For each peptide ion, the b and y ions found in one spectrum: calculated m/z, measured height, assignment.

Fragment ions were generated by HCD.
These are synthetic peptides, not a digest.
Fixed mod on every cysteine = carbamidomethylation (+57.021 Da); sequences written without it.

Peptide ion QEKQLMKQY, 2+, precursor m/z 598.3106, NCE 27
#1 (182.081, 60%) (y1)
#2 (258.108, 52%) (b2)
#3 (310.140, 86%) (y2)
#4 (438.235, 100%) (y3)
#5 (443.744, 22%) (b7²⁺)
#6 (469.760, 30%) (y7²⁺)
#7 (507.774, 80%) (b8²⁺)
#8 (569.275, 48%) (y4)
#9 (627.346, 28%) (b5)
#10 (682.359, 42%) (y5)
#11 (758.387, 58%) (b6)
#12 (810.418, 54%) (y6)
#13 (886.482, 76%) (b7)
#14 (938.513, 54%) (y7)

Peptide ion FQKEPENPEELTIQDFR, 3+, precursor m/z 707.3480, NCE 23
#1 (175.119, 6%) (y1)
#2 (276.134, 34%) (b2)
#3 (322.187, 31%) (y2)
#4 (339.682, 3%) (y5²⁺)
#5 (390.206, 6%) (y6²⁺)
#6 (404.229, 6%) (b3)
#7 (437.214, 28%) (y3)
#8 (446.748, 6%) (y7²⁺)
#9 (485.735, 12%) (b8²⁺)
#10 (533.272, 25%) (b4)
#11 (550.256, 38%) (b9²⁺)
#12 (565.273, 72%) (y4)
#13 (614.778, 59%) (b10²⁺)
#14 (624.317, 72%) (y10²⁺)
#15 (671.320, 34%) (b11²⁺)
#16 (678.357, 62%) (y5)
#17 (681.338, 9%) (y11²⁺)
#18 (721.844, 25%) (b12²⁺)
#19 (759.367, 12%) (b6)
#20 (778.386, 6%) (b13²⁺)
#21 (779.405, 100%) (y6)
#22 (794.386, 12%) (y13²⁺)
#23 (842.415, 6%) (b14²⁺)
#24 (873.410, 38%) (b7)
#25 (892.489, 44%) (y7)
#26 (922.955, 34%) (y15²⁺)
#27 (1021.531, 47%) (y8)
#28 (1099.505, 6%) (b9)
#29 (1150.574, 6%) (y9)
#30 (1228.548, 9%) (b10)
#31 (1247.627, 9%) (y10)
#32 (1341.632, 3%) (b11)

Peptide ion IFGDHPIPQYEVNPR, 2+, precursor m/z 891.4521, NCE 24
#1 (272.172, 7%) (y2)
#2 (386.215, 5%) (y3)
#3 (485.283, 8%) (y4)
#4 (501.754, 4%) (y8²⁺)
#5 (570.267, 63%) (b5)
#6 (614.326, 4%) (y5)
#7 (667.320, 4%) (b6)
#8 (675.352, 42%) (y11²⁺)
#9 (761.376, 23%) (y13²⁺)
#10 (780.404, 56%) (b7)
#11 (834.910, 17%) (y14²⁺)
#12 (1002.500, 72%) (y8)
#13 (1115.584, 6%) (y9)
#14 (1168.579, 7%) (b10)
#15 (1212.637, 100%) (y10)
#16 (1297.621, 7%) (b11)
#17 (1510.733, 10%) (b13)

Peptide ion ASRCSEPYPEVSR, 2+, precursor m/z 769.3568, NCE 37
#1 (159.076, 10%) (b2)
#2 (175.119, 38%) (y1)
#3 (262.151, 8%) (y2)
#4 (315.178, 13%) (b3)
#5 (361.219, 24%) (y3)
#6 (394.671, 11%) (b7²⁺)
#7 (587.315, 28%) (y5)
#8 (691.283, 38%) (b6)
#9 (750.378, 11%) (y6)
#10 (847.431, 100%) (y7)
#11 (951.399, 31%) (b8)
#12 (1063.505, 23%) (y9)
#13 (1177.494, 29%) (b10)
#14 (1223.536, 19%) (y10)
#15 (1363.595, 9%) (b12)

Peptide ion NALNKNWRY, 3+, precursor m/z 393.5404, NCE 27
#1 (182.081, 4%) (y1)
#2 (186.087, 10%) (b2)
#3 (262.634, 2%) (y3²⁺)
#4 (299.171, 3%) (b3)
#5 (319.656, 1%) (y4²⁺)
#6 (338.182, 13%) (y2)
#7 (383.703, 20%) (y5²⁺)
#8 (440.725, 100%) (y6²⁺)
#9 (497.267, 49%) (y7²⁺)
#10 (524.262, 40%) (y3)
#11 (532.785, 37%) (y8²⁺)
#12 (638.305, 41%) (y4)
#13 (766.399, 14%) (y5)
#14 (880.442, 9%) (y6)

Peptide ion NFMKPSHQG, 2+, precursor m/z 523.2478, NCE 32
#1 (204.098, 23%) (y2)
#2 (262.119, 38%) (b2)
#3 (341.157, 26%) (y3)
#4 (393.159, 32%) (b3)
#5 (466.226, 26%) (y8²⁺)
#6 (525.242, 100%) (y5)
#7 (653.337, 36%) (y6)
#8 (784.377, 50%) (y7)
#9 (842.398, 28%) (b7)

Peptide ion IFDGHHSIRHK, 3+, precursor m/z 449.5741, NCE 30
#1 (147.113, 4%) (y1)
#2 (261.160, 4%) (b2)
#3 (284.172, 5%) (y2)
#4 (389.228, 10%) (y6²⁺)
#5 (440.273, 5%) (y3)
#6 (457.757, 10%) (y7²⁺)
#7 (486.268, 36%) (y8²⁺)
#8 (543.781, 56%) (y9²⁺)
#9 (553.357, 5%) (y4)
#10 (617.315, 100%) (y10²⁺)
#11 (640.389, 24%) (y5)
#12 (777.448, 31%) (y6)
#13 (794.358, 1%) (b7)

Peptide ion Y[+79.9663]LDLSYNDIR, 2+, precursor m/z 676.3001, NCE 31
#1 (175.119, 14%) (y1)
#2 (288.203, 42%) (y2)
#3 (357.121, 69%) (b2)
#4 (403.230, 5%) (y3)
#5 (472.148, 22%) (b3)
#6 (517.273, 13%) (y4)
#7 (585.232, 3%) (b4)
#8 (680.336, 33%) (y5)
#9 (767.368, 100%) (y6)
#10 (880.452, 46%) (y7)
#11 (995.479, 81%) (y8)
#12 (1108.563, 1%) (y9)

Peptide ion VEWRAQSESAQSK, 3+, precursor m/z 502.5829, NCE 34
#1 (147.113, 12%) (y1)
#2 (229.118, 21%) (b2)
#3 (234.145, 25%) (y2)
#4 (362.203, 5%) (y3)
#5 (433.241, 6%) (y4)
#6 (520.273, 13%) (y5)
#7 (546.276, 5%) (y10²⁺)
#8 (571.299, 1%) (b4)
#9 (639.315, 100%) (y11²⁺)
#10 (649.315, 4%) (y6)
#11 (703.837, 63%) (y12²⁺)
#12 (736.347, 7%) (y7)
#13 (770.394, 2%) (b6)
#14 (857.426, 1%) (b7)
#15 (935.443, 3%) (y9)

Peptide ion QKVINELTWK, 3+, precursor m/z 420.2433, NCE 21
#1 (147.113, 16%) (y1)
#2 (217.624, 4%) (y3²⁺)
#3 (274.166, 8%) (y4²⁺)
#4 (292.182, 4%) (b5²⁺)
#5 (333.192, 18%) (y2)
#6 (356.229, 4%) (b3)
#7 (356.703, 12%) (b6²⁺)
#8 (395.708, 5%) (y6²⁺)
#9 (413.245, 4%) (b7²⁺)
#10 (434.240, 100%) (y3)
#11 (469.313, 5%) (b4)
#12 (547.324, 59%) (y4)
#13 (556.809, 2%) (b9²⁺)
#14 (565.832, 11%) (y9²⁺)
#15 (583.356, 2%) (b5)
#16 (676.366, 29%) (y5)
#17 (712.399, 14%) (b6)
#18 (790.409, 16%) (y6)
#19 (903.493, 6%) (y7)
#20 (1002.562, 2%) (y8)

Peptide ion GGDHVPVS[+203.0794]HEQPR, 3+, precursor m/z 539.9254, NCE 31
#1 (272.172, 7%) (y2)
#2 (282.132, 2%) (b6²⁺)
#3 (333.670, 12%) (y5²⁺)
#4 (367.136, 45%) (b4)
#5 (400.230, 13%) (y3)
#6 (466.204, 100%) (b5)
#7 (529.273, 20%) (y4)
#8 (563.257, 3%) (b6)
#9 (662.326, 7%) (b7)
#10 (666.332, 10%) (y5)

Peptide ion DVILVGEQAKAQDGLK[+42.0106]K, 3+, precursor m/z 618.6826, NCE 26
#1 (147.113, 2%) (y1)
#2 (215.103, 27%) (b2)
#3 (317.218, 3%) (y2)
#4 (328.187, 28%) (b3)
#5 (441.271, 15%) (b4)
#6 (465.274, 2%) (y8²⁺)
#7 (487.324, 5%) (y4)
#8 (500.793, 2%) (y9²⁺)
#9 (540.339, 4%) (b5)
#10 (564.822, 5%) (y10²⁺)
#11 (602.351, 3%) (y5)
#12 (629.344, 6%) (y11²⁺)
#13 (657.854, 81%) (y12²⁺)
#14 (707.388, 100%) (y13²⁺)
#15 (730.409, 2%) (y6)
#16 (763.930, 95%) (y14²⁺)
#17 (801.446, 6%) (y7)
#18 (820.473, 69%) (y15²⁺)
#19 (929.541, 2%) (y8)
#20 (1000.579, 2%) (y9)

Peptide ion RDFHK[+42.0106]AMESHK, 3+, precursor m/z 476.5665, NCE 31
#1 (147.113, 28%) (y1)
#2 (272.135, 36%) (b2)
#3 (278.635, 18%) (b4²⁺)
#4 (284.172, 18%) (y2)
#5 (351.666, 1%) (y6²⁺)
#6 (363.688, 100%) (b5²⁺)
#7 (371.204, 21%) (y3)
#8 (399.206, 83%) (b6²⁺)
#9 (419.204, 41%) (b3)
#10 (436.718, 15%) (y7²⁺)
#11 (464.727, 14%) (b7²⁺)
#12 (500.246, 14%) (y4)
#13 (505.248, 5%) (y8²⁺)
#14 (529.248, 29%) (b8²⁺)
#15 (556.263, 84%) (b4)
#16 (572.764, 19%) (b9²⁺)
#17 (578.782, 6%) (y9²⁺)
#18 (631.287, 37%) (y5)
#19 (641.293, 9%) (b10²⁺)
#20 (702.324, 69%) (y6)
#21 (726.368, 11%) (b5)
#22 (797.405, 9%) (b6)
#23 (872.429, 24%) (y7)
#24 (928.446, 4%) (b7)
#25 (1057.488, 10%) (b8)
#26 (1144.520, 10%) (b9)